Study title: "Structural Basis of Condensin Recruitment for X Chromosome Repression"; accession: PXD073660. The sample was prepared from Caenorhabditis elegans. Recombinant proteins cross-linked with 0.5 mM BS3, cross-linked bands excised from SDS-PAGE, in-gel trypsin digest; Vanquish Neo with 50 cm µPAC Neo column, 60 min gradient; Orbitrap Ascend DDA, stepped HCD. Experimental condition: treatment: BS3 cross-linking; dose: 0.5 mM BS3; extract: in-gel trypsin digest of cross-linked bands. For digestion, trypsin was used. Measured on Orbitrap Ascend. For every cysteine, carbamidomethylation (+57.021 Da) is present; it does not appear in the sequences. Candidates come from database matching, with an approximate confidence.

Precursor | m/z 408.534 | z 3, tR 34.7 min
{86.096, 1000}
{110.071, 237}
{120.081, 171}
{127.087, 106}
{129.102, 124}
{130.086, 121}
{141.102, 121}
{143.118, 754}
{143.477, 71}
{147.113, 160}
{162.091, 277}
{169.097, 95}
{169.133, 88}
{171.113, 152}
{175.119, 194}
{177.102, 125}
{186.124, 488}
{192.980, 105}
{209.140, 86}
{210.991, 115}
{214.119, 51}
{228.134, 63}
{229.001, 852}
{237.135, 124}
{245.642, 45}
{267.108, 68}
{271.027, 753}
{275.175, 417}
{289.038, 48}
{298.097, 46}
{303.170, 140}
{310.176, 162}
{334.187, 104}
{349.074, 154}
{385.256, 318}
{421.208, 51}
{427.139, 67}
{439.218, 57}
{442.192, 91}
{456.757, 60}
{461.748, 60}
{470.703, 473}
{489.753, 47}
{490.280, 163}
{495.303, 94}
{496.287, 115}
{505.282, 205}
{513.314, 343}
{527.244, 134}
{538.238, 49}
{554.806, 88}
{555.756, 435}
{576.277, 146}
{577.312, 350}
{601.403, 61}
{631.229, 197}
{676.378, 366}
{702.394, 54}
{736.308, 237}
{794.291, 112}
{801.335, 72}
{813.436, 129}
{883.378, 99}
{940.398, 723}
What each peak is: {"y1+": 147.113, "y2+": 310.176, "y3+": 439.218, "y4+": 576.277, "y5+": 736.308, "y6+": 883.378, "y6++": 442.192, "y7+": 940.398, "y7++": 470.703, "y8++": 527.244, "y9++": 555.756, "b2+": 171.113, "y1-H2O+": 129.102, "y1-NH3+": 130.086, "y3-H2O+": 421.208, "a2+": 143.118, "GIG internal": 228.134, "CHE internal": 427.139, "Imm-L/I": 86.096, "Imm-H": 110.071, "Imm-F": 120.081}
Peptide candidates:
1. IGIGFCHEYK 0.99
Elemental formula: C56H82N14O15S | Calculated monoisotopic mass: 1222.5805 Da | Matched intensity: 42% | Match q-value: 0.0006 | Source protein: Chromosome condensation protein dpy-27 (dpy-27, P48996) | Taxon: Caenorhabditis elegans